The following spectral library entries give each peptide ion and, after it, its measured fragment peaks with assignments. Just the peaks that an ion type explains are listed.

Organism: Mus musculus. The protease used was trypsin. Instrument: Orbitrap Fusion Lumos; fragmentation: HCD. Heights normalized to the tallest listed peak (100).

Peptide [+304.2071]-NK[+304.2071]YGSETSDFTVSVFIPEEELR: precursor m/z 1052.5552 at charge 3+
```
175.12 , 20 (y1)
227.10 , 8 (int(PE))
288.20 , 25 (y2)
305.21 , 8 (whole tag)
356.14 , 9 (int(PEE))
417.25 , 9 (y3)
419.26 , 14 (b1)
485.19 , 15 (int(PEEE))
507.82 , 9 (b3²⁺)
546.29 , 16 (y4)
598.28 , 7 (int(PEEEL))
644.36 , 15 (b6²⁺)
675.33 , 9 (y5)
694.89 , 15 (b7²⁺)
755.36 , 14 (y6-NH3)
772.38 , 100 (y6)
786.91 , 9 (b9-H2O²⁺)
795.92 , 83 (b9²⁺)
869.45 , 29 (b10²⁺)
885.47 , 24 (y7)
910.97 , 30 (b11-H2O²⁺)
919.98 , 39 (b11²⁺)
969.51 , 14 (b12²⁺)
1004.02 , 37 (b13-H2O²⁺)
1013.02 , 15 (b13²⁺)
1032.54 , 57 (y8)
1046.88 , 12 (p-NH3³⁺)
1131.60 , 30 (y9)
1218.63 , 52 (y10)
1317.70 , 18 (y11)
1418.76 , 11 (y12)
1565.82 , 13 (y13)
```
Reliability: 99%